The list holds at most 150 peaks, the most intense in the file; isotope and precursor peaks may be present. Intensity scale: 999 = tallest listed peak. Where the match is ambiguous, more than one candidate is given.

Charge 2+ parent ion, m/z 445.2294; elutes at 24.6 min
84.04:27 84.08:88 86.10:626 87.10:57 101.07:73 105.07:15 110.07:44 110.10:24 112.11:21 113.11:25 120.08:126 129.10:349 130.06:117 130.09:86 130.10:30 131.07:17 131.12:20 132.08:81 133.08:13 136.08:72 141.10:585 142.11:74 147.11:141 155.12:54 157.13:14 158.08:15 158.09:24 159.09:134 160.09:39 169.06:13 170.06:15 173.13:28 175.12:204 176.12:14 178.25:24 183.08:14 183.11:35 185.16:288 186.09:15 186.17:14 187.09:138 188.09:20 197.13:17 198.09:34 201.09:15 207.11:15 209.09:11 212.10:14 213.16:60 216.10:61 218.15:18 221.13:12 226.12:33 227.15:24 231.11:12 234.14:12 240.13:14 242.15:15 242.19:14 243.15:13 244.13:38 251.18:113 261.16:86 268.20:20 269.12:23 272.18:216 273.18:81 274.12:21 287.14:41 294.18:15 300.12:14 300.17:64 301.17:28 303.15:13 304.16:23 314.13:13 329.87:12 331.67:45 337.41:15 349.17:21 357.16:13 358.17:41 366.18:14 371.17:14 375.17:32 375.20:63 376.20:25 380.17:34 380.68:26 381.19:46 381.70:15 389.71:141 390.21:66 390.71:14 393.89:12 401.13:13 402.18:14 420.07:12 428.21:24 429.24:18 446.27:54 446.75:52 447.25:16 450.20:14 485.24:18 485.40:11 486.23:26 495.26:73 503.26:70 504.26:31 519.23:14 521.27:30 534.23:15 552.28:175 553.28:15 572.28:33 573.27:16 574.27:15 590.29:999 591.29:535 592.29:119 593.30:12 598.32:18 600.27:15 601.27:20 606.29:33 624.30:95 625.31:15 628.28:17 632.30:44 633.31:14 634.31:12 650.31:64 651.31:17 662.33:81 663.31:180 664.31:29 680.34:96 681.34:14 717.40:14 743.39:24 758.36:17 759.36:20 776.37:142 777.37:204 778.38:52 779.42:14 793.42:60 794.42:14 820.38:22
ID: LWSQAER, probability 0.99
Formula: C39H60N12O12
Calculated mass: 888.4454 Da
Mass error: -1.3 ppm
Intensity explained: 41%
Bond coverage: 6 of 6
Neutral mass: 888.444 Da
Order not fixed by the main ion series: none
Assignments: 175.12 y1, 304.16 y2, 375.20 y3, 503.26 y4, 590.29 y5, 776.37 y6, 300.17 b2, 158.09 y1-NH3, 287.14 y2-NH3, 358.17 y3-NH3, 485.24 y4-H2O, 486.23 y4-NH3, 572.28 y5-H2O, 573.27 y5-NH3, 758.36 y6-H2O, 380.17 y6-NH3²⁺, 272.18 a2, 402.18 int(WSQ), 84.04 Imm-E-H2O, 86.10 Imm-L/I, 101.07 Imm-Q, 159.09 Imm-W, 87.10 Imm-L/I 13C, 160.09 Imm-W 13C, 176.12 y1 13C, 273.18 a2 13C, 301.17 b2 13C, 376.20 y3 13C, 380.68 y6-NH3²⁺ 13C, 504.26 y4 13C, 591.29 y5 13C, 592.29 y5 13C2, 593.30 y5 13C3

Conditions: The sample was prepared from Prevotella intermedia ATCC 25611 = DSM 20706. Sample details: strain: ATCC 25611. Digestion: trypsin. What were the spectra measured on? Orbitrap Fusion Lumos.